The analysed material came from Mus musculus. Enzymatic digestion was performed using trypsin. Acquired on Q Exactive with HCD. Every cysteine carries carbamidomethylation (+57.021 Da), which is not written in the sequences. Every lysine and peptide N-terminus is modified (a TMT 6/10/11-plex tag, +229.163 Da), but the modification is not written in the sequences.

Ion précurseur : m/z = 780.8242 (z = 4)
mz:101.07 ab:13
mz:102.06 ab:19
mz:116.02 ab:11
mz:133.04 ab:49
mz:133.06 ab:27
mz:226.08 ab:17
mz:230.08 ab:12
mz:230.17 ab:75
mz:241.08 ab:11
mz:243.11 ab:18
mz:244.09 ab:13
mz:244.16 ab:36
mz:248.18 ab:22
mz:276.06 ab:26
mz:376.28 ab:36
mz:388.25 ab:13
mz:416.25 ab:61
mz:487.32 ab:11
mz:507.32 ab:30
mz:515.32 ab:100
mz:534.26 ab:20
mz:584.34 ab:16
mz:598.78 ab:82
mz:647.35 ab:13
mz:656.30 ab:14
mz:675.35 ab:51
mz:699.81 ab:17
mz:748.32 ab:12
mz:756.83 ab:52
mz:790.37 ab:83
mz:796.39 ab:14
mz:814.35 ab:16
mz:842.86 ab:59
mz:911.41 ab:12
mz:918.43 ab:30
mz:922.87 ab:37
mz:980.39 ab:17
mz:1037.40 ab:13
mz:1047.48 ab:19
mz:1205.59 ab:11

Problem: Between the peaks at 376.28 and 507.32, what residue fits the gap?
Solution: Gap of 131.04 observed, consistent with residue mass 131.04 for methionine (M).

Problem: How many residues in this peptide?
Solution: Length: 21 residues.

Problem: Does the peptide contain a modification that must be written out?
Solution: Negative.

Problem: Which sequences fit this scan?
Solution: WVCDQENDCGDNSDERDCEMK, 99%

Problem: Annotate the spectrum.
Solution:
101.07,Q immonium
102.06,E immonium
133.04,C(cam) immonium
230.08,int. ND
230.17,tag ion
244.09,int. DQ
276.06,int. CD
376.28,y1
388.25,a1
416.25,b1
487.32,a2
507.32,y2
515.32,b2
534.26,y6++
598.78,y7++
647.35,a3
656.30,y8++
675.35,b3
699.81,y9++
748.32,y10-NH3++
756.83,y10++
790.37,b4
796.39,y4
814.35,y11++
842.86,y12++
911.41,y5
918.43,b5
922.87,y13++
980.39,y14++
1037.40,y15++
1047.48,b6

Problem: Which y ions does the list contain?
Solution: y1, y2, y4, y5, y6, y7, y8, y9, y10, y11, y12, y13, y14 and y15.

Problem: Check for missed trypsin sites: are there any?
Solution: 1 altogether: after R16.

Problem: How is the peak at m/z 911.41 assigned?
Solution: The signal at m/z 911.41 is annotated y5: the last 5 residues (DCEMK), charge 1+.

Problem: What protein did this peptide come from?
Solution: Low-density lipoprotein receptor-related protein 2 (Lrp2, A2ARV4), residues 3778 to 3798.